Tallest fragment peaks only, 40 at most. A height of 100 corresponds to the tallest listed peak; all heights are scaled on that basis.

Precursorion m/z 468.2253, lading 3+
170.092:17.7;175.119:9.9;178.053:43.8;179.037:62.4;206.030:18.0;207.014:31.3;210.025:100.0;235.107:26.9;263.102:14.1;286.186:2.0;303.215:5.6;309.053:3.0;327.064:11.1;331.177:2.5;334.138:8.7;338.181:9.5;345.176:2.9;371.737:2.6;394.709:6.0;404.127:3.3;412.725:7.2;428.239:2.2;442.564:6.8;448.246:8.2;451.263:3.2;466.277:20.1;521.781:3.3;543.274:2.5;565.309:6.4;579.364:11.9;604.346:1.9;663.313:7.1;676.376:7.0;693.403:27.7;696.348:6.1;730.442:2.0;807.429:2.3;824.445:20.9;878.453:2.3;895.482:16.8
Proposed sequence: NMDFAMNLYRK
Match confidence: near certain
PTMs: none; Elemental formula: C61H95N17O17S2; Calculated mass: 1401.6533 Da; Precursor error: +0.5 ppm; Share of listed intensity explained: 26%; Backbone bonds with an ion: 7 of 10; Measured neutral mass: 1401.654 Da; Order taken from the database: N1-D3, R10-K11
Fragment assignments: y2-NH3 286.186; y2 303.215; internal-DFA 334.138; y6++ 412.725; y7++ 448.246; y3 466.277; y8++ 521.781; y4 579.364; y5-NH3 676.376; y5 693.403; y6-NH3 807.429; y6 824.445; y7-NH3 878.453; y7 895.482

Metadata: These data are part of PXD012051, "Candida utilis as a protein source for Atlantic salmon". The analysed material came from Salmo salar. Conditions of this sample: material: blood plasma. Proteins were proteolysed with trypsin. The data come from Q Exactive.